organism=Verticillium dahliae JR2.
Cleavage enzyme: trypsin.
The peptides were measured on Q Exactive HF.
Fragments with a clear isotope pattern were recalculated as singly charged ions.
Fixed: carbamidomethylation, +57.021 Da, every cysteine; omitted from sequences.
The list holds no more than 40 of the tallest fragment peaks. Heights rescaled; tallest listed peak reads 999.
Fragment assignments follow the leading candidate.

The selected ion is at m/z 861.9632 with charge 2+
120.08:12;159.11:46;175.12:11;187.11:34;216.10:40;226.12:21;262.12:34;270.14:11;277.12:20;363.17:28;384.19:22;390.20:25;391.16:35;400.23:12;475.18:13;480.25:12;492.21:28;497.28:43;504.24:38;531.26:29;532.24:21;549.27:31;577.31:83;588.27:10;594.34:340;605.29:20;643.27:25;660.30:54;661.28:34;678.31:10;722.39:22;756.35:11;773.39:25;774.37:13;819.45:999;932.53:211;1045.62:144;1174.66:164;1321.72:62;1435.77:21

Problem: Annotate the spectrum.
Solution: [(175.12, "y1"), (400.23, "y3"), (497.28, "y4"), (594.34, "y5"), (722.39, "y6"), (819.45, "y7"), (932.53, "y8"), (1045.62, "y9"), (1174.66, "y10"), (1321.72, "y11"), (1435.77, "y12"), (187.11, "b2"), (549.27, "b5"), (678.31, "b6"), (480.25, "y4-NH3"), (577.31, "y5-NH3"), (270.14, "b3-H2O"), (384.19, "b4-H2O"), (531.26, "b5-H2O"), (532.24, "b5-NH3"), (660.30, "b6-H2O"), (661.28, "b6-NH3"), (773.39, "b7-H2O"), (774.37, "b7-NH3"), (159.11, "a2"), (216.10, "int(TN)"), (226.12, "int(PQ)"), (262.12, "int(NF)"), (277.12, "int(FE)"), (363.17, "int(TNF)"), (390.20, "int(FEL)"), (391.16, "int(NFE)"), (492.21, "int(TNFE)"), (504.24, "int(NFEL)"), (120.08, "imm(F)")]

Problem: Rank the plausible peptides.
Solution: SVTNFELLPQPPPQR - 99%

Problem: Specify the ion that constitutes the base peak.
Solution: Identity of m/z 819.45: y7 - the last 7 residues (PQPPPQR), charge 1+.

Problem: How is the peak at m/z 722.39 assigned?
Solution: Assignment for m/z 722.39: y6, i.e. the last 6 residues (QPPPQR), charge 1+.

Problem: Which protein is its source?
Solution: Glutamate synthase [NADH] (VDGE_06784, A0A444S7W0), residues 1918 to 1932 (shared; other genes: 1).